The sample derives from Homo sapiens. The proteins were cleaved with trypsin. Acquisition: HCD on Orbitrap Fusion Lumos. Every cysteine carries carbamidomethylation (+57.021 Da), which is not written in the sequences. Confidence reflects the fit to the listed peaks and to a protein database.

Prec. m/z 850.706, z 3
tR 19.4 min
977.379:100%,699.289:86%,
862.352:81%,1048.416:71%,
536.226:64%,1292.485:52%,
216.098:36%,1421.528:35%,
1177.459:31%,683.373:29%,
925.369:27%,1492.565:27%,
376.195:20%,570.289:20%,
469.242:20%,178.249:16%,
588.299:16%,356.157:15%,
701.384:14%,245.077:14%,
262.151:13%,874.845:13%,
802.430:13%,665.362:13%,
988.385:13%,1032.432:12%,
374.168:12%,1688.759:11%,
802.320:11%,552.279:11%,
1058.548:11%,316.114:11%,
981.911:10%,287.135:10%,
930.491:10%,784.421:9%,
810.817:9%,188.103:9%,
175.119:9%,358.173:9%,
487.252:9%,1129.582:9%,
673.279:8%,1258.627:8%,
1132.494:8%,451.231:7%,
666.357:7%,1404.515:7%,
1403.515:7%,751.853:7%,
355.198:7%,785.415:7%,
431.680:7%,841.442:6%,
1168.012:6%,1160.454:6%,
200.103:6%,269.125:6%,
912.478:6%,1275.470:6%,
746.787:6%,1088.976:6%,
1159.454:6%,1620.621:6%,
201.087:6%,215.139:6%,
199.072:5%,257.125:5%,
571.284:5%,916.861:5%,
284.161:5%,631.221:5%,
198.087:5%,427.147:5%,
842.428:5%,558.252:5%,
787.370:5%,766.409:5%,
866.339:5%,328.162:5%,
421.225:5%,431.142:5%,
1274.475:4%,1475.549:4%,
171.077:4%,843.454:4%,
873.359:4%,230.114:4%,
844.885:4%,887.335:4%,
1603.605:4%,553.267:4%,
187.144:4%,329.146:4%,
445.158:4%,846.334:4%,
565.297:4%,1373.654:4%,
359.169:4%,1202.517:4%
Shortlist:
1. NTASLTITGAQAEDEADYYCNSR | confident, 99%
Elemental formula: C104H160N30O43S
Calculated monoisotopic mass: 2549.0976 Da
Intensity explained: 86%
From protein: Immunoglobulin lambda variable 3-19 (IGLV3-19, P01714)
Peptide ends: one end was not made by the enzyme
Marked peaks:
175.119,y1
187.144,internal LT-CO
188.103,a2
198.087,b2-H2O
199.072,b2-NH3
200.103,internal AQ
201.087,internal AE
215.139,internal LT
216.098,b2
230.114,internal TGA
245.077,internal ED
257.125,internal GAQ
262.151,y2
269.125,b3-H2O
287.135,b3
316.114,internal AED
328.162,internal GAQA
329.146,internal QAE
356.157,b4-H2O
358.173,internal TGAQ
359.169,y3-NH3
374.168,b4
376.195,y3
431.142,internal DEAD
431.680,y6²⁺
445.158,internal AEDE
469.242,b5-H2O
487.252,b5
536.226,y4
570.289,b6-H2O
588.299,b6
683.373,b7-H2O
699.289,y5
701.384,b7
746.787,y12²⁺
784.421,b8-H2O
802.430,b8
810.817,y13²⁺
841.442,b9-H2O
842.428,b9-NH3
846.334,y14²⁺
862.352,y6
866.339,y15-NH3²⁺
874.845,y15²⁺
912.478,b10-H2O
916.861,y16-NH3²⁺
925.369,y16²⁺
930.491,b10
977.379,y7
981.911,y17²⁺
1032.432,y18²⁺
1048.416,y8
1058.548,b11
1088.976,y19²⁺
1129.582,b12
1132.494,y20²⁺
1159.454,y9-H2O
1160.454,y9-H2O M+1
1168.012,y21²⁺
1177.459,y9
1258.627,b13
1274.475,y10-H2O
1275.470,y10-NH3
1292.485,y10
1373.654,b14
1403.515,y11-H2O
1404.515,y11-H2O M+1
1421.528,y11
1475.549,y12-NH3
1492.565,y12
1603.605,y13-NH3
1620.621,y13
1688.759,b17